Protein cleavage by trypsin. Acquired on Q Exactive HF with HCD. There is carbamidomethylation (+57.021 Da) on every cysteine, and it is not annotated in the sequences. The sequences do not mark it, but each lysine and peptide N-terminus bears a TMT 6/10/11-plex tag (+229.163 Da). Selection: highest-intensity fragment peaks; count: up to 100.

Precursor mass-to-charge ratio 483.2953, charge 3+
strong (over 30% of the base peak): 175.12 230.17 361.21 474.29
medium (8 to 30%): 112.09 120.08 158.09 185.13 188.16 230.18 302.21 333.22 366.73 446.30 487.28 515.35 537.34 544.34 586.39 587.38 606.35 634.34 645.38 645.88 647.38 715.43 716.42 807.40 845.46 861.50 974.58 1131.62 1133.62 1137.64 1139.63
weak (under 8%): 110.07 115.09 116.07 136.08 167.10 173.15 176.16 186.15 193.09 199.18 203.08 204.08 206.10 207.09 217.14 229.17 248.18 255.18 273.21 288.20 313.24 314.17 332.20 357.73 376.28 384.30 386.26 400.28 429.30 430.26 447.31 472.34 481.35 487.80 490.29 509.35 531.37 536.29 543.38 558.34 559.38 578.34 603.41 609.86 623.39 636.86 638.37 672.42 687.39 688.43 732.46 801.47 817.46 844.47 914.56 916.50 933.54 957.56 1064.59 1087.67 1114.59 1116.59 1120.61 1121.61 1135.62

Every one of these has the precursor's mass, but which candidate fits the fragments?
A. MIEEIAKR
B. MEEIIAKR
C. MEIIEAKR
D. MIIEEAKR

MIIEEAKR, candidate D. The matched b and y ions number 11 for A, 8 for B, 11 for C and 16 for D.

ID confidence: 98%
Fragment annotation: cleaved tag 230.17 | b(2) 474.29 | b(1) 361.21 | y(1) 175.12 | b(3) 587.38 | b(4) 716.42 | y(3)++ 302.21 | y(4)++ 366.73 | b(5) 845.46 | a(1) 333.22 | a(2) 446.30 | y(7)++ 544.34 | y(1)-NH3 158.09 | y(6) 974.58 | y(2)-NH3 515.35 | y(4)-NH3 715.43 | y(3)-NH3 586.39 | R-NH3 immonium 112.09 | y(5) 861.50 | y(5)-NH3 844.47 | int. AK 429.30 | b(6) 916.50 | y(6)++ 487.80 | y(7) 1087.67 | a(4) 688.43 | y(6)-NH3 957.56 | int. EAK 558.34 | int. EEAK 687.39 | y(3) 603.41 | a(3) 559.38 | y(4) 732.46 | y(4)-H2O++ 357.73